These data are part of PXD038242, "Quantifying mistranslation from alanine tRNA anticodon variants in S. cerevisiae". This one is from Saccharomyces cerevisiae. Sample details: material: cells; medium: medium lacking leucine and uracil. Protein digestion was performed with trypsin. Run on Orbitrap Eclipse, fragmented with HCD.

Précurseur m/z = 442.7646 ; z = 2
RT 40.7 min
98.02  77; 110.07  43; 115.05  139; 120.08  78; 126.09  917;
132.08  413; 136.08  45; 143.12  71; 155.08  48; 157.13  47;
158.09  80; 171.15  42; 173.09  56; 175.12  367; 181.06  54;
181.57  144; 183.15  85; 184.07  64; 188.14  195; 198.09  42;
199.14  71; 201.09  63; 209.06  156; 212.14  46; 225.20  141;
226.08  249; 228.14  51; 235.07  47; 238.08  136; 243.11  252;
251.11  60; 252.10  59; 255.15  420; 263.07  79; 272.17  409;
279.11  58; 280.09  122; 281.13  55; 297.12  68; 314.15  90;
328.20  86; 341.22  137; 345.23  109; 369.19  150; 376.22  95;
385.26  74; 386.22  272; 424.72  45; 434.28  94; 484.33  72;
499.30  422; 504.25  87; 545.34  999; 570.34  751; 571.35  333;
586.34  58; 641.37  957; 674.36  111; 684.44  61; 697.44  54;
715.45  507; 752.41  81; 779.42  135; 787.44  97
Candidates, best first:
- EAISVIPR (almost certain, 99%)
Precursor mass error: +2.2 ppm; Matched intensity: 14%; Organism: Saccharomyces cerevisiae; Observed mass: 883.515 Da; Residues the ladder does not order: E1-A2, I3-S4
Peak annotations: {"158.09": "y1-NH3", "173.09": "a2", "175.12": "y1", "201.09": "b2", "255.15": "y2-NH3", "272.17": "y2", "385.26": "y3", "484.33": "y4", "684.44": "y6"}